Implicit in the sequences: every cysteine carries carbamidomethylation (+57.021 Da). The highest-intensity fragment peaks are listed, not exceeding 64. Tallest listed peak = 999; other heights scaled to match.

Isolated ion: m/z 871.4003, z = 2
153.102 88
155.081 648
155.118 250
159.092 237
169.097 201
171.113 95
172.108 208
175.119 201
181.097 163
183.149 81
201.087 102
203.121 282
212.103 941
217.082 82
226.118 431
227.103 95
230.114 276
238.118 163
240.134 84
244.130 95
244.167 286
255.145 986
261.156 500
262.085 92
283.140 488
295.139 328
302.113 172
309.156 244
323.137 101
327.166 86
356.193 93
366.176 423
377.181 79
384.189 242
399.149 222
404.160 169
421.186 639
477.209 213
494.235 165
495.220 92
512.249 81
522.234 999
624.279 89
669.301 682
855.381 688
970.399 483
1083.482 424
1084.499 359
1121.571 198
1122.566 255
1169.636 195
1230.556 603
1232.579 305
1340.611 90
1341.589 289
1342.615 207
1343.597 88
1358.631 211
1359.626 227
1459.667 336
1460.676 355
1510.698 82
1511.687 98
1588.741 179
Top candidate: GPGATQFLDWFTCNK (99%)
Modified residues: only the fixed ones
Molecular formula: C79H112N20O23S
Calculated monoisotopic mass: 1740.7930 Da
Error: -4.0 ppm
Bonds covered: 12 of 14
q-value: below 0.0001
Taxon: Ruegeria pomeroyi
Observed mass: 1740.786 Da
Residues the ladder does not order: G1-P2, N14-K15
Fragment ions: 155.081 -> b2, 159.092 -> immonium W, 212.103 -> b3, 226.118 -> internal-PGA, 230.114 -> internal-TQ, 244.130 -> y2-17, 255.145 -> a4, 261.156 -> y2, 262.085 -> internal-TC, 283.140 -> b4, 302.113 -> internal-DW, 327.166 -> internal-PGAT, 356.193 -> a5, 366.176 -> b5-18, 377.181 -> internal-TQF, 384.189 -> b5, 404.160 -> y3-17, 421.186 -> y3, 494.235 -> b6-18, 495.220 -> b6-17, 512.249 -> b6, 522.234 -> y4, 669.301 -> y5, 855.381 -> y6, 970.399 -> y7, 1083.482 -> y8, 1230.556 -> y9, 1340.611 -> y10-18, 1341.589 -> y10-17, 1358.631 -> y10, 1359.626 -> y10 M+1, 1459.667 -> y11, 1460.676 -> y11 M+1

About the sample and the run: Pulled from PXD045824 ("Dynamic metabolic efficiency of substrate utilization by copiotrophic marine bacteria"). The study's record names Alteromonas macleodii and Ruegeria pomeroyi DSS-3. Recorded for this sample: strain: DSS-3; material: cells; medium: acetate. Digest: trypsin. Which instrument? Orbitrap Fusion.